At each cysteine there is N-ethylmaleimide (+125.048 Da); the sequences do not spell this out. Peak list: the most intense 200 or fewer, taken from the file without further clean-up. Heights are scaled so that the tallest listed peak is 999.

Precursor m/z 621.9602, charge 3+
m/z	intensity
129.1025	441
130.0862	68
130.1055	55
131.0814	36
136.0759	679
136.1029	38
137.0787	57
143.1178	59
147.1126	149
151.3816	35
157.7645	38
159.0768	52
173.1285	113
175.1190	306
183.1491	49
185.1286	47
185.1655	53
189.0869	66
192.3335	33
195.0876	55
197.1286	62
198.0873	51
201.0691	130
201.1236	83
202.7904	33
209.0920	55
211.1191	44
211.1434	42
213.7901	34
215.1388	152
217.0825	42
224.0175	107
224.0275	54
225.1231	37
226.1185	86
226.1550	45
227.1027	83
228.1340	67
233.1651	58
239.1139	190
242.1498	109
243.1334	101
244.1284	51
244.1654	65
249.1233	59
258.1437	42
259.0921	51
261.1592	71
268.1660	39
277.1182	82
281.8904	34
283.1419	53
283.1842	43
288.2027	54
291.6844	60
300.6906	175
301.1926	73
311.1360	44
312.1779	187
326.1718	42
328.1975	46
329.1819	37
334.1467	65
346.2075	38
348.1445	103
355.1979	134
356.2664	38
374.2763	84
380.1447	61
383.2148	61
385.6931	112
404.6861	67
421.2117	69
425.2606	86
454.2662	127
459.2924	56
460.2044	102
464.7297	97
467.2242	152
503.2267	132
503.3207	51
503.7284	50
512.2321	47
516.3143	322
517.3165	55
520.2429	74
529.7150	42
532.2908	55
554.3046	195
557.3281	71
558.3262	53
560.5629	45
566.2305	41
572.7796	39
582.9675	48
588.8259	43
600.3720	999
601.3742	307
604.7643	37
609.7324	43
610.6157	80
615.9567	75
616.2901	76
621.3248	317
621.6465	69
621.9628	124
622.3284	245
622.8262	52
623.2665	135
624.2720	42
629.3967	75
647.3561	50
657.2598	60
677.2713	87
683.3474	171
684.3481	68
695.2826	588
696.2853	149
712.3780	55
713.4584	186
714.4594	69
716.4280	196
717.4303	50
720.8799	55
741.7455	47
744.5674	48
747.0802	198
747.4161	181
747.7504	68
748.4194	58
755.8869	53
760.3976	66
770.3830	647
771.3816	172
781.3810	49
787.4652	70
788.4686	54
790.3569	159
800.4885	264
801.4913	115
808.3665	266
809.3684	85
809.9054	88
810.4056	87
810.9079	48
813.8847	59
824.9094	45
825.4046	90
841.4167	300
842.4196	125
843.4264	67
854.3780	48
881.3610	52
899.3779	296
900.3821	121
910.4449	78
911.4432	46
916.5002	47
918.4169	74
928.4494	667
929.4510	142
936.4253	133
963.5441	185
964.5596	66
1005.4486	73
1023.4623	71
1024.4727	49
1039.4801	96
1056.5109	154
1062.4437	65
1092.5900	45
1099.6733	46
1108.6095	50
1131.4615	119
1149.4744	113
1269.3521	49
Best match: HTLDCLQSASEELHR
Assignment confidence: 99%
Modifications: only the fixed ones
Theoretical neutral mass: 1862.8581 Da
Matched intensity: 36%
Protein's organism: Drosophila melanogaster
Fragment annotation: 175.1190 (y1+), 211.1191 (a2+), 239.1139 (b2+), 312.1779 (y2+), 329.1819 (int. LQS), 348.1445 (b5++), 385.6931 (y6++), 404.6861 (b6++), 421.2117 (y7++), 425.2606 (y3+), 460.2044 (b7-NH3++), 464.7297 (y8++), 467.2242 (b4+), 503.2267 (b8-H2O++), 503.7284 (b8-H2O++ iso1), 512.2321 (b8++), 520.2429 (y9-NH3++), 554.3046 (y4+), 615.9567 (parent-H2O+++), 616.2901 (parent-H2O+++ iso1), 621.9628 (parent+++), 677.2713 (b5-H2O+), 683.3474 (y5+), 684.3481 (y5+ iso1), 695.2826 (b5+), 696.2853 (b5+ iso1), 770.3830 (y6+), 771.3816 (y6+ iso1), 790.3569 (b6-H2O+), 808.3665 (b6+), 809.3684 (b6+ iso1), 841.4167 (y7+), 842.4196 (y7+ iso1), 843.4264 (y7+ iso2), 910.4449 (y8-H2O+), 911.4432 (y8-H2O+ iso1), 918.4169 (b7-H2O+), 928.4494 (y8+), 929.4510 (y8+ iso1), 936.4253 (b7+), 1005.4486 (b8-H2O+), 1023.4623 (b8+), 1024.4727 (b8+ iso1), 1039.4801 (y9-NH3+), 1056.5109 (y9+)

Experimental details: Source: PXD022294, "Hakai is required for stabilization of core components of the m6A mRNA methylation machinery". The sample was obtained from Drosophila melanogaster. Sample conditions: strain: S2R+; material: cells; genotype: control knockdown (lacZ dsRNA). The digest was prepared with trypsin. Which instrument and fragmentation? Q Exactive Plus and HCD.